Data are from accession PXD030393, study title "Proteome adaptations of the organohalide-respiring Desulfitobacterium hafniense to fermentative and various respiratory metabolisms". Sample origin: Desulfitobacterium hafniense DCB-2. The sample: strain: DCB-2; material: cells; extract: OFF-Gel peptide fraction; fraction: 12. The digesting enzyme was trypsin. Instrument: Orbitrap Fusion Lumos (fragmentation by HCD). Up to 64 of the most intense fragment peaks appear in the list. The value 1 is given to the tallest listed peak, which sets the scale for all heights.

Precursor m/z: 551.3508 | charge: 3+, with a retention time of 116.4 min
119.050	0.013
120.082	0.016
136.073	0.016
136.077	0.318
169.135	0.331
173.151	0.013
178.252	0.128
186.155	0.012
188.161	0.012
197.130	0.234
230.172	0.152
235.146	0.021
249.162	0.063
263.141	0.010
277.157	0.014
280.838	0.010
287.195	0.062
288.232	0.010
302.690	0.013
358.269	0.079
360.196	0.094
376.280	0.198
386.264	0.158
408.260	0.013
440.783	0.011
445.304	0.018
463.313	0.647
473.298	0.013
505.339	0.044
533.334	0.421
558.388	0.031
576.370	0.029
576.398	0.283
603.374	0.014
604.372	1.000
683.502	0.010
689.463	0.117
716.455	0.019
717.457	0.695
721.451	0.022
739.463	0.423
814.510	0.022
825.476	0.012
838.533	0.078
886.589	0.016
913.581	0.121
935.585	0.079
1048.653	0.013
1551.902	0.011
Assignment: [TMT6plex]-GVFAIPVYLSK[TMT6plex], probability 99%
Elemental formula: C75[13C]8H132N14[15N]2O18
Error: +11.6 ppm
Bonds covered: 10 of 10
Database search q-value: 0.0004
Species: Desulfitobacterium hafniense
What each peak is:
376.280 → y1+
463.313 → y2+
576.398 → y3+
739.463 → y4+
838.533 → y5+
935.585 → y6+
287.195 → b1+
386.264 → b2+
533.334 → b3+
604.372 → b4+
717.457 → b5+
814.510 → b6+
913.581 → b7+
445.304 → y2-H2O+
558.388 → y3-H2O+
721.451 → y4-H2O+
358.269 → a2+
505.339 → a3+
689.463 → a5+
169.135 → int PV-CO
197.130 → int PV
235.146 → int VY-CO
249.162 → int YL-CO
263.141 → int VY
277.157 → int YL
360.196 → int PVY
120.082 → immonium F
136.077 → immonium Y
230.172 → tag ion